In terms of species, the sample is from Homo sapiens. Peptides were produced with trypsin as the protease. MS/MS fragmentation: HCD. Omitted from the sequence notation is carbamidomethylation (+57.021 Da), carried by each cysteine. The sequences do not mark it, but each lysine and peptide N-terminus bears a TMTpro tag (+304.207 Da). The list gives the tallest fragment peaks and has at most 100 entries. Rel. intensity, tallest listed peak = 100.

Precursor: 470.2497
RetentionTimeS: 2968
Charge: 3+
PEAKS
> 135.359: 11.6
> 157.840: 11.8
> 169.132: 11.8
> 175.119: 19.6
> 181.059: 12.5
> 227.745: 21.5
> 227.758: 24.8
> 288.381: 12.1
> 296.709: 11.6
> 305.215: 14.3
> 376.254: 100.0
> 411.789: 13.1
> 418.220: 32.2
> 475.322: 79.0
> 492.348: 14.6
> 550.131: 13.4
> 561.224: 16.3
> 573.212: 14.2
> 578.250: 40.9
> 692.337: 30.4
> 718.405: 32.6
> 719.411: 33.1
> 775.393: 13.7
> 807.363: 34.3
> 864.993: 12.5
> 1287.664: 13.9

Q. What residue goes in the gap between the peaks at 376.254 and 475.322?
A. The step is 99.068; valine (V) has residue mass 99.068 and matches it.

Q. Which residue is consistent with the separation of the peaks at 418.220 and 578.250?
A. The distance between the peaks is 160.030, which fits the residue mass of cysteine (C) with carbamidomethylation, 160.031.

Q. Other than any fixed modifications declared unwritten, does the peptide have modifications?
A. None to report.

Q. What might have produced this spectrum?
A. AVQDLCGWR
ID confidence: 0.99

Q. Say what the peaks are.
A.
376.254 b1
475.322 b2
578.250 y4
718.405 b4
418.220 y3
175.119 y1
561.224 y4-NH3
305.215 intact tag

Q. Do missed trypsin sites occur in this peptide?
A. No site was missed.

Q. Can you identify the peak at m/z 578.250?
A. Peak at m/z 578.250, assigned y4: the last 4 residues (CGWR), charge 1+.

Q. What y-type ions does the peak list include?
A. y1, y3 and y4.

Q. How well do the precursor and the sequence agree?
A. The calculated value is m/z 470.2491, and the resulting error is +1.4 ppm.